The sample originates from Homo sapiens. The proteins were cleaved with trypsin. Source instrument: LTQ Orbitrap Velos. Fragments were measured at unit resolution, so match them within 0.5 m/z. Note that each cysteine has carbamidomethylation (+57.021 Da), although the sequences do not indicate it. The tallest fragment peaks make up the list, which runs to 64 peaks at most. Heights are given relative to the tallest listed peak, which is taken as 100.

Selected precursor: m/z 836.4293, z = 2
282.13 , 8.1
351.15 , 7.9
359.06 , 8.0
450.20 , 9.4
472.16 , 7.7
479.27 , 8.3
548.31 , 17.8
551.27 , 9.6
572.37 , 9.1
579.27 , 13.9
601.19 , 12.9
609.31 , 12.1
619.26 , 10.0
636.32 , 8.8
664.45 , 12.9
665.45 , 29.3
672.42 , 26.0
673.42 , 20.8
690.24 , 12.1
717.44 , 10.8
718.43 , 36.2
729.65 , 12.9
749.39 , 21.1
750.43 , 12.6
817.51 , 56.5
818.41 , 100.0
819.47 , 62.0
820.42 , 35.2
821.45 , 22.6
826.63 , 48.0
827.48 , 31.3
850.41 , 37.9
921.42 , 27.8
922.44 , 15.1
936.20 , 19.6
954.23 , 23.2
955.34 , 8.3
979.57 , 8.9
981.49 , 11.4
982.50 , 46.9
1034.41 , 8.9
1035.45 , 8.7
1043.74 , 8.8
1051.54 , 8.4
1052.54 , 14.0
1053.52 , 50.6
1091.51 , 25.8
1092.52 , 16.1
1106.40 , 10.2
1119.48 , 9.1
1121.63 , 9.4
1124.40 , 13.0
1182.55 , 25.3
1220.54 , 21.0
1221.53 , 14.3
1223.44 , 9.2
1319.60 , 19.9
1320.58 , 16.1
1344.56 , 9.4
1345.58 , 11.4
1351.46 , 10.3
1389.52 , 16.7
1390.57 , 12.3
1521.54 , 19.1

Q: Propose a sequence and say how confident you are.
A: ESCLEAYTGIVQGLK[+4.0251]
Match confidence: 99%
Next best: none in contention

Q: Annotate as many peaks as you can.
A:
y5 548.31
y7 718.43
y8 819.47
y9 982.50
y10 1053.52
y11 1182.55
b5 619.26
b6 690.24
b8 954.23
b10 1124.40
b11 1223.44
b12 1351.46
b14 1521.54
b3-H2O 359.06
b4-H2O 472.16
b5-H2O 601.19
b8-H2O 936.20
b10-H2O 1106.40
y8 iso1 820.42
b8 iso1 955.34